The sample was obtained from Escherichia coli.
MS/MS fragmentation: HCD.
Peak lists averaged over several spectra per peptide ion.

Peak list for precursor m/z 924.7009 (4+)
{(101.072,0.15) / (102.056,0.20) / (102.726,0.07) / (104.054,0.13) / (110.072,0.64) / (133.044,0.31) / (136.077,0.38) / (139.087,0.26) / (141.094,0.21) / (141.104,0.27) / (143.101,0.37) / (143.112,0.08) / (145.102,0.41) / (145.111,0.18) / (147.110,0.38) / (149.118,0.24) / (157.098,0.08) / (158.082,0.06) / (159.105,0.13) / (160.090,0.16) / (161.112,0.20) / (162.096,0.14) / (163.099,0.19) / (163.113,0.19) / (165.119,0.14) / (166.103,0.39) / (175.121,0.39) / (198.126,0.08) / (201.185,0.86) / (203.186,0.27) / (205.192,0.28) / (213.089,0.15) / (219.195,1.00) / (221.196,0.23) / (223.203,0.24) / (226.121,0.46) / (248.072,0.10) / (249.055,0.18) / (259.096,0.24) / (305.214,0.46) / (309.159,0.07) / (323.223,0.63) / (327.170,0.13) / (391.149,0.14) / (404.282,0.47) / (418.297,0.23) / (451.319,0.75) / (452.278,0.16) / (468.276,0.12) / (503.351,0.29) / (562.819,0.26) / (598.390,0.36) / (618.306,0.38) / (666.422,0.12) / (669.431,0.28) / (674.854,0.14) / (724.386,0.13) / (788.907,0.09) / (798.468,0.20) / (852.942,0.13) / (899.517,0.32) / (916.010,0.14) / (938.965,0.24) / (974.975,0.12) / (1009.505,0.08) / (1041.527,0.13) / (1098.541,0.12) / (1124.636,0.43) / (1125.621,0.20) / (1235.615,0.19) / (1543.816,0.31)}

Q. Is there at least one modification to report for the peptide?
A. Yes, list an iTRAQ 8-plex tag on the N-terminus, deamidation on N6, carbamidomethylation on C17 and an iTRAQ 8-plex tag on K27.

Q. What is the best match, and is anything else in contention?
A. [iTRAQ8plex]-VVYMEN[Deamidated]GHIVEQGDASC[Carbamidomethyl]FTEPQTEAFK[iTRAQ8plex], 99%

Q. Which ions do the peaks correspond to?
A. 451.32 (y1) | 110.07 (imm H) | 404.28 (b1) | 305.21 (whole tag) | 1124.64 (y7) | 136.08 (imm Y) | 618.31 (b8²⁺) | 598.39 (y2) | 899.52 (y5) | 133.04 (imm C(cam)) | 503.35 (b2) | 669.43 (y3) | 562.82 (y7²⁺) | 938.97 (b14²⁺) | 798.47 (y4) | 1125.62 (y7+i) | 102.06 (imm E) | 1235.62 (b8) | 101.07 (imm Q) | 674.85 (b9²⁺) | 327.17 (int(PQT)) | 852.94 (b12²⁺) | 104.05 (imm M) | 1041.53 (b6) | 724.39 (b10²⁺) | 1098.54 (b7) | 666.42 (b3) | 788.91 (b11²⁺) | 1009.51 (b16-NH3²⁺) | 309.16 (int(PQT-H2O))

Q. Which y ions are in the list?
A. y1, y2, y3, y4, y5 and y7.